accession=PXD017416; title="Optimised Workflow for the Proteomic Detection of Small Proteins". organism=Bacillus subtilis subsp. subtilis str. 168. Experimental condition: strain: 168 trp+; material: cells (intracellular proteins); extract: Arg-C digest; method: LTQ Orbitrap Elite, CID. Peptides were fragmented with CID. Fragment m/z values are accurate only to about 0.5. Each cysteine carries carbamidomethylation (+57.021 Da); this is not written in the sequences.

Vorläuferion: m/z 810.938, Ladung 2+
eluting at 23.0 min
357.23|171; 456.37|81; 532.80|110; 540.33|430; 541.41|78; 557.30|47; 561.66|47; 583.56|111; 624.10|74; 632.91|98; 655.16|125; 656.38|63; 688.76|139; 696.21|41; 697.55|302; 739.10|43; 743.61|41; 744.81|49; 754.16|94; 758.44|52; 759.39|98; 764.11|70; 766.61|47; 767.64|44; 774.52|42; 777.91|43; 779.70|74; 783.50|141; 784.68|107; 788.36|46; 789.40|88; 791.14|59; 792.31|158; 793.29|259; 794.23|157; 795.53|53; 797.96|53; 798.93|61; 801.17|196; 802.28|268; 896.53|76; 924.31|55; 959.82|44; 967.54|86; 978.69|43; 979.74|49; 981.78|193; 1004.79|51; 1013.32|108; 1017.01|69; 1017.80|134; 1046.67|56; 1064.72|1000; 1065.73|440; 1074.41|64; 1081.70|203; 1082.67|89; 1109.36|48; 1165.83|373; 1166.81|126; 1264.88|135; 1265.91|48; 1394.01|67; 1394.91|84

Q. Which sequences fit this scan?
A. NIEVTPALKDHVER
Confidence: 99%
Alternatives: none

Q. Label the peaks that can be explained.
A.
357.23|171 b(3); 456.37|81 b(4); 532.80|110 n/a; 540.33|430 y(4) or b(5)-17; 541.41|78 n/a; 557.30|47 b(5); 561.66|47 n/a; 583.56|111 y(10)^2; 624.10|74 n/a; 632.91|98 y(11)^2; 655.16|125 n/a; 656.38|63 n/a; 688.76|139 n/a; 696.21|41 n/a; 697.55|302 y(12)^2; 739.10|43 n/a; 743.61|41 n/a; 744.81|49 n/a; 754.16|94 y(13)^2; 758.44|52 n/a; 759.39|98 n/a; 764.11|70 n/a; 766.61|47 n/a; 767.64|44 n/a; 774.52|42 n/a; 777.91|43 n/a; 779.70|74 n/a; 783.50|141 y(6); 784.68|107 n/a; 788.36|46 n/a; 789.40|88 n/a; 791.14|59 n/a; 792.31|158 n/a; 793.29|259 n/a; 794.23|157 n/a; 795.53|53 n/a; 797.96|53 n/a; 798.93|61 n/a; 801.17|196 n/a; 802.28|268 precursor-18^2; 896.53|76 y(7); 924.31|55 n/a; 959.82|44 n/a; 967.54|86 y(8); 978.69|43 n/a; 979.74|49 n/a; 981.78|193 n/a; 1004.79|51 n/a; 1013.32|108 n/a; 1017.01|69 n/a; 1017.80|134 n/a; 1046.67|56 y(9)-18; 1064.72|1000 y(9); 1065.73|440 y(9) isotope; 1074.41|64 n/a; 1081.70|203 b(10); 1082.67|89 b(10) isotope; 1109.36|48 n/a; 1165.83|373 y(10); 1166.81|126 y(10) isotope; 1264.88|135 y(11); 1265.91|48 y(11) isotope; 1394.01|67 n/a; 1394.91|84 n/a